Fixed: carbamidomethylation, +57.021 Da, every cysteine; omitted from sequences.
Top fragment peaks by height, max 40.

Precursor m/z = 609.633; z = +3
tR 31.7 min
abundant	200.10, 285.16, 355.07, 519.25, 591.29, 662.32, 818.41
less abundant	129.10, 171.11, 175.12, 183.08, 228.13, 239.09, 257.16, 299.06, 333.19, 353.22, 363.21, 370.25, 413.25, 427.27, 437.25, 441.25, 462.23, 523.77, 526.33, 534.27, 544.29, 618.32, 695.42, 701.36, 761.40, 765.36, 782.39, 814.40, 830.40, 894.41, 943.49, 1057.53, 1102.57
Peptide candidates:
- AQLQQHNLEM(ox)VGEGTR 0.99
PTMs: oxidation on M10
Theoretical neutral mass: 1825.8741 Da
Cleavages seen: 9 of 15
Organism: Homo sapiens
Labelled peaks:
175.12  y1
183.08  b2-NH3
200.10  b2
333.19  y3
413.25  a4
441.25  b4
462.23  y4
519.25  y5
618.32  y6
701.36  y7-CH4SO
765.36  y7
814.40  y14(2+)
894.41  y8
943.49  y9-CH4SO
1057.53  y10-CH4SO

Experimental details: Source species: Homo sapiens. Enzyme used for proteolysis: trypsin. Fragmented using HCD.